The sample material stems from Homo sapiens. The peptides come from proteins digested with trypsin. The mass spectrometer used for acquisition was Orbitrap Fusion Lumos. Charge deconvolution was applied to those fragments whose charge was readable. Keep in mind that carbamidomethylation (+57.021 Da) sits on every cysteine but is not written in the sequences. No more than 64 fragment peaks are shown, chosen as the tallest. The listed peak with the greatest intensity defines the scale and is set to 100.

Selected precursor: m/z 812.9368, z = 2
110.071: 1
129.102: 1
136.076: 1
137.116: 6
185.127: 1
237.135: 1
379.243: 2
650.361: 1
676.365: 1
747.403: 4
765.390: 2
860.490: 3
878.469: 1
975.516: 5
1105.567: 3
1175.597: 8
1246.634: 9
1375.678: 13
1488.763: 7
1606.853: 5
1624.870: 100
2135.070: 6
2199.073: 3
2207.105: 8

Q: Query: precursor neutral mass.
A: Take the m/z, subtract 1.00728, multiply what remains by 2, and you get 1623.859 Da.

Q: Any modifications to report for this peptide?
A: Reportable modification: yes; a heavy SILAC label on K1 and a heavy SILAC label on R14.

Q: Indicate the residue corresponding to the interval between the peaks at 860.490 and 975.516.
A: The residue matching the gap of 115.026 is aspartate (D), residue mass 115.027.

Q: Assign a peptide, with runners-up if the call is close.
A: K(+8.01)LEAAEDIAYQLSR(+10.01) (confident)

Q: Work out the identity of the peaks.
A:
1624.870,p+
1375.678,y12+
1246.634,y11+
1175.597,y10+
1488.763,y13+
975.516,y8+
747.403,y6+
860.490,y7+
765.390,b7+
379.243,b3+
676.365,y5+
136.076,imm. Y
878.469,b8+
185.127,y1+
650.361,b6+

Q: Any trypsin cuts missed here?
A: There are none.

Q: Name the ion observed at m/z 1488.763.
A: At m/z 1488.763 the ion is y13+, which denotes the last 13 residues (LEAAEDIAYQLSR), charge 1+.